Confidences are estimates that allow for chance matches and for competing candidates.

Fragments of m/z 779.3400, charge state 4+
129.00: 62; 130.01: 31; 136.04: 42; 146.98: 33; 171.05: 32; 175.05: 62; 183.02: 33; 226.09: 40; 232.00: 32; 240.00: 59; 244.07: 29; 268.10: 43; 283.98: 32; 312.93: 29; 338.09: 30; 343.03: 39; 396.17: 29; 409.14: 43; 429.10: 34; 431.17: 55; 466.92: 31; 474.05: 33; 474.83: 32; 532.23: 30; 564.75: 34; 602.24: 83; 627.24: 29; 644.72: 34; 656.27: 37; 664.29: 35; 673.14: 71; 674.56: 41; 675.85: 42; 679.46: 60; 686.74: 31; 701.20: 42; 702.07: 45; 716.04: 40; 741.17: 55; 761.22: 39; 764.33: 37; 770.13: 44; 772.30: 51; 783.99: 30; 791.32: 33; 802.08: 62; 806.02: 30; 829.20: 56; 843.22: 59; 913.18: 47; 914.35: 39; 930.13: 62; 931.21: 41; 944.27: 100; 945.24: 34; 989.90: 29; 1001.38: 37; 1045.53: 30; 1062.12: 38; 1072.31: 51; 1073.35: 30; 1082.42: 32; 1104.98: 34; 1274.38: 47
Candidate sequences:
1. RKQDDADQDM(ox)MMAGM(ox)ASQAAQEAEINAR (long shot, 35%)
2. RKQDDADQDMM(ox)MAGM(ox)ASQAAQEAEINAR (long shot, 30%)
3. RKQDDADQDMM(ox)M(ox)AGMASQAAQEAEINAR (long shot, 10%)
4. RKQDDADQDM(ox)MM(ox)AGMASQAAQEAEINAR (long shot, 5%)
The fragments leave the site open.
Organism: Homo sapiens
Explained peaks, assuming the first: 175.05 = y1 +R, 602.24 = y5, 673.14 = y6 +A, 802.08 = y7 +E, 930.13 = y8 +Q, 1001.38 = y9 +A, 829.20 = b7, 741.17 = b12(2+), 396.17 = b3-17, 312.93 = b5-18(2+), 129.00 = a1, 1072.31 = y10 or b9, 931.21 = y8 iso1

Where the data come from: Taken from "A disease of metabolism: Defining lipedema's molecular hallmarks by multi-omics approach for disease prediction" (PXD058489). The sample is from Homo sapiens. Proteolysis: trypsin. The instrument in this experiment was Orbitrap Fusion Lumos. Fragment m/z values are accurate only to about 0.5.